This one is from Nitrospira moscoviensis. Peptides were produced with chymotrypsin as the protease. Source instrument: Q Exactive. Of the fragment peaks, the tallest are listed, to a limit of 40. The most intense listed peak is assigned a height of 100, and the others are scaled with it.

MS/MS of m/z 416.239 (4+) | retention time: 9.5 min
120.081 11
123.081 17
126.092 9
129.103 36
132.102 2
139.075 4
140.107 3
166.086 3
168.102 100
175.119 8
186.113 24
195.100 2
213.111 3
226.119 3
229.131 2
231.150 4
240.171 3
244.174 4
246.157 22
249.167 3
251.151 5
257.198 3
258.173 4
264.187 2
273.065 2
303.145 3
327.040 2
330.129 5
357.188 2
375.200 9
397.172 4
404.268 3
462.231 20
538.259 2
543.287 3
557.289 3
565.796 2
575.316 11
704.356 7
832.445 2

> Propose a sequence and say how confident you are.
1. KKKFPSNKELSEAR, probability 98%

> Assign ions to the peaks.
imm F 120.081
b2^2 129.103
y1 175.119
y2-NH3 229.131
b2-NH3 240.171
y2 246.157
b2 257.198
b4-NH3^2 258.173
y3-H2O 357.188
y3 375.200
int KKF 404.268
y4 462.231
y10^2 565.796
y5 575.316
y6 704.356

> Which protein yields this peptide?
Putative Outer membrane protein, OmpA/MotB family (NITMOv2_0198, A0A0K2G6R5), residues 354 to 367.

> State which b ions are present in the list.
b2.

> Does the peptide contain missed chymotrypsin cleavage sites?
1 found, after L10.

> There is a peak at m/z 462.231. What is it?
Identity of m/z 462.231: y4 - the last 4 residues (SEAR), charge 1+.